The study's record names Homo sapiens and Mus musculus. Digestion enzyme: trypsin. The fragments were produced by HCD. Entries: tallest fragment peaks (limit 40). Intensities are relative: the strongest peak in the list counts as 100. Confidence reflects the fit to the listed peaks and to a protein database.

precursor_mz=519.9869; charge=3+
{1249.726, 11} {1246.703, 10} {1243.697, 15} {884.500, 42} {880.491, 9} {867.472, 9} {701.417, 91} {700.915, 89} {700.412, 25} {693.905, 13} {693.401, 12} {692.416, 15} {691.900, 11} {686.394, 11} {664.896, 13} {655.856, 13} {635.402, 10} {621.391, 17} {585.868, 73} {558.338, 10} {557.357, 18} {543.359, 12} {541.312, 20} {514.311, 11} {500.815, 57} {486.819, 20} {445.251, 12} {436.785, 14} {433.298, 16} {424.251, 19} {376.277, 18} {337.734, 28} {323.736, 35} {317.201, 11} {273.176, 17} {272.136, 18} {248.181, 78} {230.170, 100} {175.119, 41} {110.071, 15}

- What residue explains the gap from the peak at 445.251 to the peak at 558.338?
  Between the peaks lies a gap of 113.087, matching leucine or isoleucine (L/I), for which the residue mass is 113.084.

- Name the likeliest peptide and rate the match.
  (tmt)-SK(tmt)PTQIGVNR, confident, 99%

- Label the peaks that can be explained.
  175.119 [y1] | 445.251 [y4] | 558.338 [y5] | 686.394 [y6] | 884.500 [y8] | 621.391 [y9 2+] | 317.201 [b1] | 337.734 [b2 2+] | 436.785 [b4 2+] | 500.815 [b5 2+] | 557.357 [b6 2+] | 585.868 [b7 2+] | 635.402 [b8 2+] | 692.416 [b9 2+] | 272.136 [y2-NH3] | 541.312 [y5-NH3] | 867.472 [y8-NH3] | 514.311 [precursor-NH3 3+] | 230.170 [tag ion]

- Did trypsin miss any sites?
  No missed sites.

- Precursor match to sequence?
  Calculated m/z 519.9874 implies an error of -1.0 ppm.

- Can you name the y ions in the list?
  y1, y4, y5, y6, y8 and y9.

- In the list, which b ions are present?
  b1, b2, b4, b5, b6, b7, b8 and b9.